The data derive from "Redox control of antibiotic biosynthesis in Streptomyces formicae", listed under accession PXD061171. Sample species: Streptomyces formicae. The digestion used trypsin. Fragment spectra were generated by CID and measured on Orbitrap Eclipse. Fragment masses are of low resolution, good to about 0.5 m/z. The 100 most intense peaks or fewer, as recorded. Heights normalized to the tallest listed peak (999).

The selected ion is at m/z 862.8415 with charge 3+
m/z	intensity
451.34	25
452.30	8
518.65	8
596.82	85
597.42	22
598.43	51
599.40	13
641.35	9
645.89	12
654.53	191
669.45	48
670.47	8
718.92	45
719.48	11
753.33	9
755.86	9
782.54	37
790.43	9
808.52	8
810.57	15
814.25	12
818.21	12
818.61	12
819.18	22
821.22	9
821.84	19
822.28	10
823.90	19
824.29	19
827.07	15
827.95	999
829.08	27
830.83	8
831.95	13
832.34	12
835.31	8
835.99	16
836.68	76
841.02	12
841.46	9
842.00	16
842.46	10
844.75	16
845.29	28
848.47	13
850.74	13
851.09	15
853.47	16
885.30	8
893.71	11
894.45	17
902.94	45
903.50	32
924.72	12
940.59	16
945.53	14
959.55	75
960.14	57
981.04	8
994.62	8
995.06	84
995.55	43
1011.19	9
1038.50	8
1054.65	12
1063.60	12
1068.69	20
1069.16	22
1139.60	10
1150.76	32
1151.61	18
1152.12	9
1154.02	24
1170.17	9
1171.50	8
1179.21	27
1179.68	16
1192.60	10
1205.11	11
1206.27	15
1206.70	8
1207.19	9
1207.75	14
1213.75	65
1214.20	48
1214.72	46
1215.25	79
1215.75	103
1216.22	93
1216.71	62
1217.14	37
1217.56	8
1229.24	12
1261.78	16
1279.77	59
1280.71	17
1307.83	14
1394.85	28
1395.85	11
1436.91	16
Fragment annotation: 654.53 (b6 2+), 596.82 (b5 2+), 995.06 (b13 2+), 959.55 (b12 2+), 1279.77 (y9), 598.43 (y2), 669.45 (y3), 718.92 (b7 2+), 902.94 (b11 2+), 782.54 (y4), 1150.76 (y8), 1394.85 (y10), 451.34 (y1), 1151.61 (y8 13C), 1280.71 (y9 13C), 599.40 (y2 13C), 1395.85 (y10 13C), 670.47 (y3 13C), 452.30 (y1 13C)
Candidate sequences:
#1 (tmtpro)-RK(tmtpro)PSDDEPLSALAFK(tmtpro) (high)
PTMs: a TMTpro tag on the N-terminus, a TMTpro tag on K2 and a TMTpro tag on K15; Theoretical neutral mass: 2585.4999 Da; Mass error: +1.1 ppm; Matched intensity: 25%; Organism: Streptomyces formicae; Order not shown by the fragments: R1-D5, P8-A11